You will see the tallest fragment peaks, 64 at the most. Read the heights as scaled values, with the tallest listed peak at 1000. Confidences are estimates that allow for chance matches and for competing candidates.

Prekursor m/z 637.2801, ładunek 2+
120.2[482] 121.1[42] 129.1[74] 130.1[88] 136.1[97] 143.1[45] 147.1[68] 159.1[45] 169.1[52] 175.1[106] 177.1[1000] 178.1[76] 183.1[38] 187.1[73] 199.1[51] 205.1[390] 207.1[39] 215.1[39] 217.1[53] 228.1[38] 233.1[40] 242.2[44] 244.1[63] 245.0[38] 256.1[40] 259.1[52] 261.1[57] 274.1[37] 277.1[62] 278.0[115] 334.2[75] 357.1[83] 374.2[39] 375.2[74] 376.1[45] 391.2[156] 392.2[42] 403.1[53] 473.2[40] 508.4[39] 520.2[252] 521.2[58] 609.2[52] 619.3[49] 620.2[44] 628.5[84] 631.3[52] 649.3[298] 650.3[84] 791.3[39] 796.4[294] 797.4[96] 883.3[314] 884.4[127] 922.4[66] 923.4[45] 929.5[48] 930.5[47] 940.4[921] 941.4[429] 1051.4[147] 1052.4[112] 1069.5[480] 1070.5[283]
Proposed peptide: GFEGSFEELCR [0.99]
PTMs: none
Elemental formula: C55H80N14O19S
Theoretical neutral mass: 1272.5445 Da
Error: +0.9 ppm
Share of listed intensity explained: 76%
Taxon: Homo sapiens
Precursor neutral mass: 1272.546 Da
Order taken from the database: G1-F2, E8-L9
Peak annotations:
Imm-F: 120.2
y1: 175.1
a2: 177.1
b2-H2O: 187.1
b2: 205.1
y2-NH3: 261.1
y2: 278.0
b3: 334.2
y3 or b4: 391.2
y4: 520.2
y4 M+1: 521.2
precursor-H2O(2+): 628.5
y5-H2O: 631.3
y5: 649.3
y5 M+1: 650.3
y6: 796.4
y6 M+1: 797.4
y7: 883.3
y7 M+1: 884.4
y8-H2O: 922.4
y8: 940.4
y8 M+1: 941.4
y9-H2O: 1051.4
y9: 1069.5
y9 M+1: 1070.5

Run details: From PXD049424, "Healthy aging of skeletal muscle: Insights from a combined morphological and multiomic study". Taxonomy: Homo sapiens. Label-free proteomic profiling of healthy human skeletal muscle biopsies from two groups, to describe molecular differences in muscle under physiological conditions. The proteomes of the two groups were compared as part of a combined morphological, transcriptomic and proteomic study. Recorded for this sample: material: skeletal muscle biopsy; clinical group: healthy (no neuromuscular disorder); extract: whole tissue protein lysate, tryptic digest. Protein cleavage by trypsin. Spectra were recorded on Orbitrap Fusion Lumos using HCD fragmentation. The fragment scans are low resolution (about ±0.5 m/z).